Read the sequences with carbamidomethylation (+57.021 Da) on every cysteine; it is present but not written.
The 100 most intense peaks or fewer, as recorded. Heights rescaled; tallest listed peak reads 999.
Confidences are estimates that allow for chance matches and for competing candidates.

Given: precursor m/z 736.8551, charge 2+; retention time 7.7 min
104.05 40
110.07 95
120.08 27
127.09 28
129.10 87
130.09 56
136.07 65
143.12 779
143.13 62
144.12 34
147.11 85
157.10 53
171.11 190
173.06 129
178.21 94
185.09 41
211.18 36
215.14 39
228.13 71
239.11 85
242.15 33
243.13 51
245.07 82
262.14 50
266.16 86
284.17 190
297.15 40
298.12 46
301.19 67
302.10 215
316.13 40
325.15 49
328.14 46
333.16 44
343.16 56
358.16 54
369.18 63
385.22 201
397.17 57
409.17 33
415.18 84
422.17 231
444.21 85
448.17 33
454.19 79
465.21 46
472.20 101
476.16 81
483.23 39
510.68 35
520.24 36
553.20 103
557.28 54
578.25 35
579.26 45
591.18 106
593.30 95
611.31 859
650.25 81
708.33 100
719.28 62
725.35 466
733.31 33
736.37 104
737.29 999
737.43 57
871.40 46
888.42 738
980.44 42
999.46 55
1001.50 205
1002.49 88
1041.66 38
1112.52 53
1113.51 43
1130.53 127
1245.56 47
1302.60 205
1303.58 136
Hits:
- GIGDELYNPETHK: firm
Modifications: none; Formula: C64H97N17O23; Monoisotopic mass: 1471.6943 Da; Order not shown by the fragments: G1-I2, P9-E10
Annotation: y1 = 147.11, y2 = 284.17, y3 = 385.22, y5 = 611.31, y6 = 725.35, y7 = 888.42, y8 = 1001.50, y9 = 1130.53, y10 = 1245.56, y11 = 1302.60, b2 = 171.11, b3 = 228.13, b4 = 343.16, b5 = 472.20, y1-18 = 129.10, y1-17 = 130.09, y5-18 = 593.30, y6-17 = 708.33, y7-17 = 871.40, y9-18 = 1112.52, y9-17 = 1113.51, b4-18 = 325.15, b5-18 = 454.19, a2 = 143.12, a5 = 444.21, internal-GD = 173.06, internal-EL-28 = 215.14, internal-TH = 239.11, internal-EL = 243.13, internal-DE = 245.07, internal-GDE = 302.10, internal-DEL = 358.16, internal-PETH = 465.21, immonium H = 110.07, immonium Y = 136.07, a2 iso1 = 144.12

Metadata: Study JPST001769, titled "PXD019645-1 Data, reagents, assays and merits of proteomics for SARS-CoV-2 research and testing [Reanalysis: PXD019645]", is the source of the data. The peptides come from proteins digested with trypsin. Acquisition instrument: Orbitrap Fusion Lumos.